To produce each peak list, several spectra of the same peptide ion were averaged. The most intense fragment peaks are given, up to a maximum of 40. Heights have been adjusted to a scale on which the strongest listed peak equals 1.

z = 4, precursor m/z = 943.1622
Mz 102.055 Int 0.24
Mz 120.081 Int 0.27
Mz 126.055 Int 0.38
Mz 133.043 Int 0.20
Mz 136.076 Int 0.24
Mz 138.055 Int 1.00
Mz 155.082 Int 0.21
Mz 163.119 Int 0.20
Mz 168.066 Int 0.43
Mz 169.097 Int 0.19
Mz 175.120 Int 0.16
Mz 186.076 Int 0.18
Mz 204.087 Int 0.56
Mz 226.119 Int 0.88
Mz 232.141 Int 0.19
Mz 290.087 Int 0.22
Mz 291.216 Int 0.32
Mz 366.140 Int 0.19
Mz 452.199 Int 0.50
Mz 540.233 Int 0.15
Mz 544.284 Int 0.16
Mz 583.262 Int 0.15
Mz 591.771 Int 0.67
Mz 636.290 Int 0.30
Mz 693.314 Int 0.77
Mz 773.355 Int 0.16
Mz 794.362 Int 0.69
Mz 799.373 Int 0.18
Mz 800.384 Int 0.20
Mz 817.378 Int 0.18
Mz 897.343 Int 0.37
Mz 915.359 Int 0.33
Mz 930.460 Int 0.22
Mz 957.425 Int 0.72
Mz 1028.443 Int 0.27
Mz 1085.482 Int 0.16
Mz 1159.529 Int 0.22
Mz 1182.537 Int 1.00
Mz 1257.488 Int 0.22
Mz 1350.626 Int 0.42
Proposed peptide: [iTRAQ4plex]-QTS[Phospho]TGSELC[Carbamidomethyl]SPGPGSGSFLEESPAPQYTGPFC[Carbamidomethyl]GR
Match confidence: 0.35
Alternatives: [iTRAQ4plex]-QT[Phospho]STGSELC[Carbamidomethyl]SPGPGSGSFLEESPAPQYTGPFC[Carbamidomethyl]GR (confidence 0.30); [iTRAQ4plex]-QTST[Phospho]GSELC[Carbamidomethyl]SPGPGSGSFLEESPAPQYTGPFC[Carbamidomethyl]GR (confidence 0.15); [iTRAQ4plex]-QTSTGS[Phospho]ELC[Carbamidomethyl]SPGPGSGSFLEESPAPQYTGPFC[Carbamidomethyl]GR (confidence 0.05)
Protein match: SAM and SH3 domain-containing protein 3 (Sash3, Q8K352); Location: 144-177; Protein's organism: Mus musculus
Marked peaks for the first candidate: [(102.055, "E immonium"), (120.081, "F immonium"), (133.043, "C(cam) immonium"), (136.076, "Y immonium"), (155.082, "int PG"), (169.097, "int PA"), (175.120, "y1"), (226.119, "int PQ"), (232.141, "y2"), (544.284, "b4-H3PO4"), (583.262, "y10-NH3²⁺"), (591.771, "y10²⁺"), (636.290, "y5"), (693.314, "y6"), (794.362, "y7"), (817.378, "b7-H3PO4"), (897.343, "b7-H2O"), (915.359, "b7"), (930.460, "b8-H3PO4"), (957.425, "y8"), (1028.443, "b8"), (1085.482, "y9"), (1182.537, "y10"), (1257.488, "b10-H2O"), (1350.626, "y12")]

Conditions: Sample: Mus musculus. For these spectra the fragmentation method was HCD.